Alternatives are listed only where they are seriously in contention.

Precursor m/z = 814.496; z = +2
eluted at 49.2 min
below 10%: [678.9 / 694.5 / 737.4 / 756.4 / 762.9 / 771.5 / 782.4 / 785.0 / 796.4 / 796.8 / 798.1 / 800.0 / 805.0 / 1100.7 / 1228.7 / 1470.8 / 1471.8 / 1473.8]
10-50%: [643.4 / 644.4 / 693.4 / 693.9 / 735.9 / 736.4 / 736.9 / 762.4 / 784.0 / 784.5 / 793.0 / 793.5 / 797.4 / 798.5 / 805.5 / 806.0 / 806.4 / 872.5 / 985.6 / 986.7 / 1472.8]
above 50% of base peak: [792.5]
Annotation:
y5+ 771.5
y6+ 872.5
y7+ 985.6
y8+ 1100.7
y9+ 1228.7
b4+ 643.4
b5+ 756.4
b9++ 678.9
prec-H2O++ 805.5
b4+ isotope 644.4
y7+ isotope 986.7
Proposed peptide: (tmt)-AVQDITAAK(tmt)PR
Conf.: firm, 99%
Not ruled out: n/a
Mods: a TMT 6/10/11-plex tag on the N-terminus and a TMT 6/10/11-plex tag on K9
Elemental formula: C66[13C]8H128N18[15N]2O20
Intensity explained: 25%
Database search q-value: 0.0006
From protein: Filensin (BFSP1, Q06002)
Location: 351-361
Protein's organism: Bos taurus
Neutral mass: 1626.977 Da
Order not shown by the fragments: A1-V2, A7-K9, P10-R11

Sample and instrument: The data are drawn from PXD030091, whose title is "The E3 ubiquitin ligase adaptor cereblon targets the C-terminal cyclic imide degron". The study's record names Homo sapiens and Bos taurus. Conditions of this sample: material: eye lens; extract: tryptic peptides, high-pH reversed-phase fraction; fraction: 4. Proteins were subjected to digestion with trypsin. Instrument = Orbitrap Fusion Lumos; fragmentation = CID. Low-resolution MS/MS; allow 0.5 m/z on fragment masses.